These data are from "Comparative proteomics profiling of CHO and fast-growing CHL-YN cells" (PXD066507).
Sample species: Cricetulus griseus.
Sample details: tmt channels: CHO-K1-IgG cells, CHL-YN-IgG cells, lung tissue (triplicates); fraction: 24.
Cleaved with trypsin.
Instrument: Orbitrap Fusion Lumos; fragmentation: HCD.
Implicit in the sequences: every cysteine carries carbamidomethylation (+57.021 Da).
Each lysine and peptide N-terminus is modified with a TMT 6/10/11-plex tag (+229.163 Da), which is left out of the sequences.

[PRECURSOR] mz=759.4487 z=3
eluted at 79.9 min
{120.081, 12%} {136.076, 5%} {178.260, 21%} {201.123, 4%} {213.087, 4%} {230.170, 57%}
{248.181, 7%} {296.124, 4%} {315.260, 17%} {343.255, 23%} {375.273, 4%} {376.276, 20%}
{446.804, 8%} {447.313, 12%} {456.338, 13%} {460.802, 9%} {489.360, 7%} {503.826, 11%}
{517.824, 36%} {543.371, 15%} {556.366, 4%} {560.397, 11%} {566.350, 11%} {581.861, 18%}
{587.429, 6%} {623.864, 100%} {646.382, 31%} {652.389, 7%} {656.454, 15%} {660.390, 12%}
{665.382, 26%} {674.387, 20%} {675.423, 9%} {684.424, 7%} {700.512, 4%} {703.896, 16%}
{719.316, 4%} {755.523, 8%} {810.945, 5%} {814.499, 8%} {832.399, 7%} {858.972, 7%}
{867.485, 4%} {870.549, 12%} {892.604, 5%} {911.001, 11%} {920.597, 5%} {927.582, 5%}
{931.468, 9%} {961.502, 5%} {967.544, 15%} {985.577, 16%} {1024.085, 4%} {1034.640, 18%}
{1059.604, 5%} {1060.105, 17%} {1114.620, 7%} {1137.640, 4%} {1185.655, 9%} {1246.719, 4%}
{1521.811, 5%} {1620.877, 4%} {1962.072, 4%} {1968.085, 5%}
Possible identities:
1. LLSLVDDEAFIRDIAK (almost certain)
Modifications: only the fixed ones; Molecular formula: C98[13C]8H176N22[15N]2O30; Calculated mass: 2275.3193 Da; Mass error: +2.2 ppm; Cleavages seen: 13 of 15; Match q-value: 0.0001; Stretches of unproven order: F10-R12
Assigned peaks: 376.28 -> y(1)+, 447.31 -> y(2)+, 560.40 -> y(3)+, 675.42 -> y(4)+, 581.86 -> y(8)++, 646.38 -> y(9)++, 703.90 -> y(10)++, 1521.81 -> y(11)+, 1620.88 -> y(12)+, 810.95 -> y(12)++, 867.49 -> y(13)++, 911.00 -> y(14)++, 967.54 -> y(15)++, 343.26 -> b(1)+, 456.34 -> b(2)+, 543.37 -> b(3)+, 656.45 -> b(4)+, 755.52 -> b(5)+, 870.55 -> b(6)+, 985.58 -> b(7)+, 1114.62 -> b(8)+, 1185.66 -> b(9)+, 858.97 -> b(13)++, 814.50 -> y(5)-NH3+, 927.58 -> y(6)-NH3+, 315.26 -> a(1)+, 201.12 -> internal LS, 120.08 -> imm. F, 230.17 -> cleaved tag